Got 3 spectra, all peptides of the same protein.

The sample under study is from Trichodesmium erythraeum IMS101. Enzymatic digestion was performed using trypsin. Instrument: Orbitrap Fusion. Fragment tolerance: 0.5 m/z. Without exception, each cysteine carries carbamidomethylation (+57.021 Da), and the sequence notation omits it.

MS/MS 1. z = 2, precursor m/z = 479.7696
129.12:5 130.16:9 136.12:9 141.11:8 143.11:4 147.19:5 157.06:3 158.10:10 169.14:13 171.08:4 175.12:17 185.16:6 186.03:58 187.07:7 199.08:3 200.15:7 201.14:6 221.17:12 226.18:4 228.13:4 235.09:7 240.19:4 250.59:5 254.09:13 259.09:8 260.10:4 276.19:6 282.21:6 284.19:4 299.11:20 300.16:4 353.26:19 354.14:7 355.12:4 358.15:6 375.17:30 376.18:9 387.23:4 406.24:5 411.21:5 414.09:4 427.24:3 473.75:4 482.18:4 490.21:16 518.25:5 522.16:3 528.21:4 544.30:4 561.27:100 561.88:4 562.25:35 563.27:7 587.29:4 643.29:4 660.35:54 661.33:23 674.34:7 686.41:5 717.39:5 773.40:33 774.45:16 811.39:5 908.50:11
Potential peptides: {"ANLVADVTR": "99%"}
Peak identities: 157.06 [y1-H2O] | 158.10 [a2 or y1-NH3] | 169.14 [b2-NH3] | 175.12 [y1] | 186.03 [b2] | 259.09 [y2-NH3] | 276.19 [y2] | 282.21 [b3-NH3] | 299.11 [b3] | 358.15 [y3-NH3] | 375.17 [y3] | 376.18 [y3 iso1] | 387.23 [y7++] | 490.21 [y4] | 544.30 [y5-NH3] | 561.27 [y5] | 643.29 [y6-NH3] | 660.35 [y6] | 661.33 [y6 iso1] | 773.40 [y7] | 774.45 [y7 iso1]

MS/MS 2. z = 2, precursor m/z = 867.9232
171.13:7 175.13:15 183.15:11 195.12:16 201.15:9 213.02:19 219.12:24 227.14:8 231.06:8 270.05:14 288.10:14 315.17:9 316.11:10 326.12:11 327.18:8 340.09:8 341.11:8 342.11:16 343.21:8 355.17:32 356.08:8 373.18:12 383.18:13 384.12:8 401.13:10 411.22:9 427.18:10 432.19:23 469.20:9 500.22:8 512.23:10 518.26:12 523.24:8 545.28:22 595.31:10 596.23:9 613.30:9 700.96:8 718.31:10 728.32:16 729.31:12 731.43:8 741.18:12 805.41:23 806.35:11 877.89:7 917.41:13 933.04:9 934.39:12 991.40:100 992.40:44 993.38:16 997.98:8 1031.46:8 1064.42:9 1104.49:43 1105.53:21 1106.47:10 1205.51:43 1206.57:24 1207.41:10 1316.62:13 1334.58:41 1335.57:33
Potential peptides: {"ETGIETIGEMELAWR": "99%"}
Peak identities: 175.13 [y1] | 213.02 [b2-H2O] | 231.06 [b2] | 270.05 [b3-H2O] | 288.10 [b3] | 373.18 [a4] | 383.18 [b4-H2O] | 401.13 [b4] | 432.19 [y3] | 512.23 [b5-H2O] | 545.28 [y4] | 613.30 [b6-H2O] | 805.41 [y6] | 806.35 [y6 iso1] | 917.41 [y7-NH3] | 934.39 [y7] | 991.40 [y8] | 992.40 [y8 iso1] | 1104.49 [y9] | 1105.53 [y9 iso1] | 1205.51 [y10] | 1206.57 [y10 iso1] | 1316.62 [y11-H2O] | 1334.58 [y11] | 1335.57 [y11 iso1]

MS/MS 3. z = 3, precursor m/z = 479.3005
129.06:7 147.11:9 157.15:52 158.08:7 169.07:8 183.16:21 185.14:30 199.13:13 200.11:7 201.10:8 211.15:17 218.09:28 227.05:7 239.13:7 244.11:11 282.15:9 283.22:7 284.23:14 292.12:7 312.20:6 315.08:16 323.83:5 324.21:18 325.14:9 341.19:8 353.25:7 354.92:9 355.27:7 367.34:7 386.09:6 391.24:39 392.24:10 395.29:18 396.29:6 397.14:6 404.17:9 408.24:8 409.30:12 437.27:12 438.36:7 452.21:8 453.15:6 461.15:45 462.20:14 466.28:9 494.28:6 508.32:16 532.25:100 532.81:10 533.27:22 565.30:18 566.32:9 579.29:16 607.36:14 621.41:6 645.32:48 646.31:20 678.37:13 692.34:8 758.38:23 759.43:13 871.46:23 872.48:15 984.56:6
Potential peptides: {"ALVAPILLIAGGEAK": "99%"}
Peak identities: 129.06 [y1-H2O] | 147.11 [y1] | 157.15 [a2] | 185.14 [b2] | 201.10 [y2-NH3] | 218.09 [y2] | 284.23 [b3] | 355.27 [b4] | 386.09 [y4-H2O] | 404.17 [y4] | 452.21 [b5] | 461.15 [y5] | 462.20 [y5 iso1] | 532.25 [y6] | 565.30 [b6] | 566.32 [b6 iso1] | 645.32 [y7 or b14++] | 678.37 [b7] | 758.38 [y8] | 759.43 [y8 iso1] | 871.46 [y9] | 872.48 [y9 iso1] | 984.56 [y10]

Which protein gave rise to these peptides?
UDP-N-acetylmuramoylalanine--D-glutamate ligase (murD, Q10WA5).

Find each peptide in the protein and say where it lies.
ETGIETIGEMELAWR (85-99), ANLVADVTR (238-246), ALVAPILLIAGGEAK (339-353).

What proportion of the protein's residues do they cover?
The protein has 462 residues and they cover 39 of them (8%).